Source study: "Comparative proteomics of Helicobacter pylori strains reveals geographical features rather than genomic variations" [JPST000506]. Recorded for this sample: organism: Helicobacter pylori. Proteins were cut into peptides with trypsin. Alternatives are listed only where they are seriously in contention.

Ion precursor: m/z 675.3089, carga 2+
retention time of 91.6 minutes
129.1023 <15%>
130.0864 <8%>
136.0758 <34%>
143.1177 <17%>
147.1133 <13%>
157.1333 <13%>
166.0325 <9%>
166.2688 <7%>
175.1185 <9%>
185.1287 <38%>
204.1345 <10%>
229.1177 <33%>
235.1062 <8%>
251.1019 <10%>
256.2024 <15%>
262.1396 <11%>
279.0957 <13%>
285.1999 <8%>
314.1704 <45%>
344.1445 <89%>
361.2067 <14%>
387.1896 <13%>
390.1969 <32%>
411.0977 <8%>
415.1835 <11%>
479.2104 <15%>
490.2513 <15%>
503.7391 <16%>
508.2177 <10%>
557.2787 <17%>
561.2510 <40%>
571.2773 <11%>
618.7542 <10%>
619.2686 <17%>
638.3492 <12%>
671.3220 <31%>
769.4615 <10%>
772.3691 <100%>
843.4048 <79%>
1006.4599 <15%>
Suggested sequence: LDDYATNSH(+57.02)TR (favoured, 70%); other (outside chance, 30%)
Peak assignments: 136.08 Imm-Y, 175.12 y1, 229.12 b2, 235.11 int(YA), 251.10 int(DY-CO), 279.10 int(DY), 344.14 b3, 503.74 y8²⁺, 557.28 y4, 561.25 y9²⁺, 671.32 y5, 772.37 y6, 843.40 y7, 1006.46 y8